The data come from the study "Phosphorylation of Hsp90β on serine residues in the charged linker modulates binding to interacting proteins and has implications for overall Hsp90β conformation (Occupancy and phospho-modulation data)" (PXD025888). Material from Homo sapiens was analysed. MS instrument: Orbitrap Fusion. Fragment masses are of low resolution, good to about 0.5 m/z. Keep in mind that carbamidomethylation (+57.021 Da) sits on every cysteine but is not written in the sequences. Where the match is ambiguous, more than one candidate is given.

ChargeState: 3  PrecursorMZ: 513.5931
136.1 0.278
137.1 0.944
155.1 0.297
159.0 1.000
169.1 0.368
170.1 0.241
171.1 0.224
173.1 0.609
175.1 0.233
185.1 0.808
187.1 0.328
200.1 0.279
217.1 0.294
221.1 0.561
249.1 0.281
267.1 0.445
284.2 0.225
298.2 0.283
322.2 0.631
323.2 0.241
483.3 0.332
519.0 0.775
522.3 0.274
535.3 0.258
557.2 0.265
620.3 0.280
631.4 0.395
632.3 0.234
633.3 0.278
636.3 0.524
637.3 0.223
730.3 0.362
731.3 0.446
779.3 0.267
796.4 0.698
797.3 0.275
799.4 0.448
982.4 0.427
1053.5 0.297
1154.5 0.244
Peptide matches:
1) K(+8.01)TFTAWCNSHLR(+10.01) - confident
Mods: a heavy SILAC label on K1 and a heavy SILAC label on R12 | Chemical formula: C55[13C]12H101N15[15N]6O18S | Matched intensity: 39% | Cleavages seen: 8 of 11
Labelled peaks: 159.0 -> immonium W, 185.1 -> y(1), 796.4 -> y(6), 221.1 -> b(2)-NH3, 636.3 -> y(5), 982.4 -> y(7), 1053.5 -> y(8), 298.2 -> y(2), 797.3 -> y(6) 13C, 522.3 -> y(4), 779.3 -> y(6)-NH3, 557.2 -> b(5), 1154.5 -> y(9), 637.3 -> y(5) 13C